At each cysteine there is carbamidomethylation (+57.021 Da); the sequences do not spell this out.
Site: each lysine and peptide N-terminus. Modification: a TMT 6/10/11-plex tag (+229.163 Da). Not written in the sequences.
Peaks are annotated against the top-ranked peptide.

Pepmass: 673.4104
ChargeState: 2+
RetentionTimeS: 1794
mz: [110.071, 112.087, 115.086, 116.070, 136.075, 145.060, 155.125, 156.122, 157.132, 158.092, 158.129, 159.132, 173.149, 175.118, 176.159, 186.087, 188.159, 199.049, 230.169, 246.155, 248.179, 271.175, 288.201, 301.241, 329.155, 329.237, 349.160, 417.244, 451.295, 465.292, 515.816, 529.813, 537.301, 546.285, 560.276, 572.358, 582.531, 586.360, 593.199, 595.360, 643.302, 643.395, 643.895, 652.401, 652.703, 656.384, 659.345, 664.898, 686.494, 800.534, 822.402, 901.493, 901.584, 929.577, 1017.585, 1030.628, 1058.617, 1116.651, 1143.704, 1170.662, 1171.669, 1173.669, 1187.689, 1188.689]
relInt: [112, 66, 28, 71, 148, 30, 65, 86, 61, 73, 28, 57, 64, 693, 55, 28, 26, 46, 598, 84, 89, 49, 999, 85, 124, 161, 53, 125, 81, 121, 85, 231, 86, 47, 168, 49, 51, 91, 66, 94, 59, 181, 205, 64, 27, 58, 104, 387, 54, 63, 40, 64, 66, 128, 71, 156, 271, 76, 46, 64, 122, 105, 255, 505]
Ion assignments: 175.118 = y1, 288.201 = y2, 417.244 = y3, 546.285 = y4, 1017.585 = y6, 329.237 = b1, 686.494 = b2, 800.534 = b3, 929.577 = b4, 465.292 = b4++, 1058.617 = b5, 529.813 = b5++, 586.360 = b6++, 158.092 = y1-NH3, 271.175 = y2-NH3, 643.302 = y5-NH3, 301.241 = a1, 901.584 = a4, 1030.628 = a5, 664.898 = precursor-NH3++, 112.087 = imm(R-NH3), 230.169 = cleaved tag
Suggested sequence: VKNEEIR (0.99)
Modified residues: only the fixed ones
Formula: C53[13C]8H106N14[15N]2O17
Share of listed intensity explained: 54%
Cleavages seen: 6 of 6
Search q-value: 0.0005
Observed mass: 1344.806 Da
Stretches of unproven order: none

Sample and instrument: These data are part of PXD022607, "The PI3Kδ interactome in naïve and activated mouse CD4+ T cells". The sample originates from Mus musculus. The sample: material: CD4+ T cell blasts; extract: streptavidin affinity purification; mixed: p110δ-AviTag vs control pull-down, unstimulated vs TCR-stimulated. The digestion used trypsin. Peptides were fragmented with HCD and the spectra were recorded on Q Exactive Plus.